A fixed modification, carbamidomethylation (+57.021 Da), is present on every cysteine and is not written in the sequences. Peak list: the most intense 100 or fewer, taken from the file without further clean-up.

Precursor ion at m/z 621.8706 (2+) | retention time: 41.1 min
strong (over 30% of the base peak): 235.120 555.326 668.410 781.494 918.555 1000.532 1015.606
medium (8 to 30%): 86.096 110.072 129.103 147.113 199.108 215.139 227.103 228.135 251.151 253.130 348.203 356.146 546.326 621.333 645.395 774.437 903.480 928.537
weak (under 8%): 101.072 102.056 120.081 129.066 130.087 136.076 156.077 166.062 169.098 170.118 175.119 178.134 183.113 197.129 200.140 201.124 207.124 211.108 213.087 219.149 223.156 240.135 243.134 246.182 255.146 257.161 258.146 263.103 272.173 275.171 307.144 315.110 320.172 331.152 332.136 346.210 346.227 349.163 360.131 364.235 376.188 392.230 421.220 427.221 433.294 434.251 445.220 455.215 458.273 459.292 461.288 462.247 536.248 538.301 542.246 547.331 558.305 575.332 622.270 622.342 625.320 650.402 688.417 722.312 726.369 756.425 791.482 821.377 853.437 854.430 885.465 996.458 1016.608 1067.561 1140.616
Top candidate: INPHLLPSVPR (99%)
Molecular formula: C57H95N17O14; Calculated mass: 1241.7244 Da; Mass error: +1.8 ppm; Intensity explained: 57%; Observed mass: 1241.727 Da
Peak identities:
| m/z | ion |
|---|---|
| 86.096 | imm. L/I |
| 110.072 | imm. H |
| 175.119 | y1 |
| 197.129 | int. VP |
| 200.140 | a2 |
| 207.124 | int. PH-CO |
| 211.108 | b2-NH3 |
| 223.156 | int. HL-CO |
| 228.135 | b2 |
| 235.120 | int. PH |
| 251.151 | int. HL |
| 255.146 | y2-NH3 |
| 272.173 | y2 |
| 348.203 | int. PHL |
| 349.163 | int. NPH |
| 364.235 | int. HLL |
| 434.251 | a4 |
| 445.220 | b4-NH3 |
| 458.273 | y4 |
| 461.288 | int. PHLL |
| 462.247 | b4 |
| 538.301 | y5-NH3 |
| 555.326 | y5 |
| 558.305 | b5-NH3 |
| 575.332 | b5 |
| 650.402 | y6-H2O |
| 668.410 | y6 |
| 688.417 | b6 |
| 781.494 | y7 |
| 918.555 | y8 |
| 1015.606 | y9 |
| 1016.608 | y9 iso1 |

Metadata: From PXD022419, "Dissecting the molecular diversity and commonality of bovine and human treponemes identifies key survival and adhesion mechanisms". Conditions of this sample: organism: Treponema phagedenis; material: cell pellet. Proteolysis was carried out with trypsin. These spectra were measured on Q Exactive.